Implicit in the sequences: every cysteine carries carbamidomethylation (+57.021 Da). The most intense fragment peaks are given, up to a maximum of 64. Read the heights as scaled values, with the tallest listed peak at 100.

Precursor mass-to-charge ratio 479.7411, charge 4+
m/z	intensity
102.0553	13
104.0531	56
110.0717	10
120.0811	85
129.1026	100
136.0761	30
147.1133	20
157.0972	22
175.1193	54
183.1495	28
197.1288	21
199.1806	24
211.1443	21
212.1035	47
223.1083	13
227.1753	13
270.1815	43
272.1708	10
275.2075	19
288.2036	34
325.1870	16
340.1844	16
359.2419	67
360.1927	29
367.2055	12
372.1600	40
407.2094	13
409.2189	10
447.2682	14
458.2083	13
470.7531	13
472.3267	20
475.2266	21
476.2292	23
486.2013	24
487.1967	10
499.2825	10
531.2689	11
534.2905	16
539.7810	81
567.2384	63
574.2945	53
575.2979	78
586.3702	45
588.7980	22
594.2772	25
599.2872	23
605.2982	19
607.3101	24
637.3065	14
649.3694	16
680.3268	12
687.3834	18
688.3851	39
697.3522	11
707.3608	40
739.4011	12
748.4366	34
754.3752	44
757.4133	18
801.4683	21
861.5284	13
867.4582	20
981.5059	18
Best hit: FKGCTLMPNIGYGSDKK, 99%
Mods: only the fixed ones | Elemental formula: C84H134N22O25S2 | Calculated monoisotopic mass: 1914.9332 Da | Mass error: +1.1 ppm | Cleavages seen: 10 of 16 | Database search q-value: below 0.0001
Interpreted peaks: 129.10 is y1-H2O | 120.08 is F immonium | 539.78 is y10++ | 104.05 is M immonium | 754.38 is y7 | 707.36 is b6 | 136.08 is Y immonium | 360.19 is y10+++ | 594.28 is b5 | 147.11 is y1 | 867.46 is y8 | 275.21 is y2 | 605.30 is y11++ | 981.51 is y9 | 325.19 is int PNI | 534.29 is y5 | 680.33 is y6-NH3 | 697.35 is y6 | 531.27 is y10-NH3++

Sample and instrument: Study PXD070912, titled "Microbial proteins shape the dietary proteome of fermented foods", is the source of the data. Conditions of this sample: material: tempeh; extract: SDS lysate, S-Trap tryptic peptides. Digestion protease: trypsin. MS/MS on Orbitrap Exploris 480, fragmentation by HCD.